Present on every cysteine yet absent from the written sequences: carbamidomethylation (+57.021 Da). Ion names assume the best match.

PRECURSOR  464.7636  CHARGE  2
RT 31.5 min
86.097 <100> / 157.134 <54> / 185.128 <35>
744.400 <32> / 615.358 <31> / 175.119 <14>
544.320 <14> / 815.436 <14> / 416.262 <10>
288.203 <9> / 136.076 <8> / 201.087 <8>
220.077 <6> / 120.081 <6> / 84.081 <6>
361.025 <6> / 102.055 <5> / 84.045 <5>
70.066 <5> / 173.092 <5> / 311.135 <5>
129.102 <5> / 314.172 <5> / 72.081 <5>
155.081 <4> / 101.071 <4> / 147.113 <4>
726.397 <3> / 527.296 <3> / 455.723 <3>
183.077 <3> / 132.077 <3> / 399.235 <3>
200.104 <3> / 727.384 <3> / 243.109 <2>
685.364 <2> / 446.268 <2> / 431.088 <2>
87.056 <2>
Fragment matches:
- y1+ +R, 175.119
- y2+ +L, 288.203
- y3+ +Q, 416.262
- y4+ +Q, 544.320
- y5+ +A, 615.358
- y6+ +E, 744.400
- y7+ +A, 815.436
- b2+ +LA, 185.128
- b3+ +E, 314.172
- y3-NH3+, 399.235
- y4-NH3+, 527.296
- a2+, 157.134
- internal AE-CO, 173.092
- internal AE-H2O, 183.077
- internal AQ, 200.104
- internal AE, 201.087
- immonium E-H2O, 84.045
- immonium L/I, 86.097
- immonium Q, 101.071
- immonium E, 102.055
Plausible peptides: {"LAEAQQLR": "confident"}
Mass error: -1.2 ppm
Share of listed intensity explained: 81%
Taxon: Drosophila melanogaster
Precursor neutral mass: 927.513 Da

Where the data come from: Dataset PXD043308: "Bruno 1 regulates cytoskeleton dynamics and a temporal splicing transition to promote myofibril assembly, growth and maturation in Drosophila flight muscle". Organism: Drosophila melanogaster. Conditions of this sample: material: flight muscle. Proteins were cut into peptides with trypsin. MS instrument: Q Exactive HF | fragmentation: HCD.